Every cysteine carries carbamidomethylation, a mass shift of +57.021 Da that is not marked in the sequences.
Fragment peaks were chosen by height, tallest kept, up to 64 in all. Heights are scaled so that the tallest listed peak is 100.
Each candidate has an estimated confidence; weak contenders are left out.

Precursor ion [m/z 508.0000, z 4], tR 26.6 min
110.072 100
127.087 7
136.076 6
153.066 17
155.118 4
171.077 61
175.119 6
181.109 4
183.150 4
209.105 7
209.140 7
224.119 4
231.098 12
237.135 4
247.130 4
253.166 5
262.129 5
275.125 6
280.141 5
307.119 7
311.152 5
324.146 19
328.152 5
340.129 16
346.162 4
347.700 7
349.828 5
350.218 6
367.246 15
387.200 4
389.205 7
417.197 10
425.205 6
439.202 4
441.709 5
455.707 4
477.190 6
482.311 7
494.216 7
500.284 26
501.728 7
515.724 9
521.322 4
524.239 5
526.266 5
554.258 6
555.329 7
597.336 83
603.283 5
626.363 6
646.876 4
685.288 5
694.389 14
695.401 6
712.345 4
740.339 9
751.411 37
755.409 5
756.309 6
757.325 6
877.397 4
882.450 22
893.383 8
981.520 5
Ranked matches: {"[+42.0106]-EWHHAAHHVMGPPLRPD": 0.90}
Elemental formula: C91H129N29O23S
Monoisotopic mass: 2027.9537 Da
Precursor mass error: +8.5 ppm
Explained intensity: 61%
From protein: Dihydropyrimidinase (DPYS, Q14117)
Location: 288-304
Species: Homo sapiens
Observed mass: 2027.971 Da
Residues whose order the peaks leave open: E1-H8, P16-D17
What each peak is:
m/z 110.072: immonium H
m/z 597.336: y5
m/z 751.411: y7
m/z 500.284: y4
m/z 882.450: y8
m/z 324.146: int WH
m/z 340.129: b2-H2O
m/z 367.246: int PLR
m/z 694.389: y6
m/z 231.098: y2
m/z 417.197: int HHAA
m/z 515.724: b8-H2O²⁺
m/z 893.383: b7-H2O
m/z 209.140: int HV-CO
m/z 347.700: y6²⁺
m/z 209.105: int HA
m/z 477.190: b3-H2O
m/z 275.125: int HH
m/z 981.520: y9
m/z 685.288: b5-H2O
m/z 280.141: int HAA
m/z 237.135: int HV
m/z 387.200: y3
m/z 181.109: int HA-CO
m/z 247.130: int HH-CO
m/z 346.162: int HHA

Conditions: Taxonomy: Homo sapiens. Ions fragmented via HCD.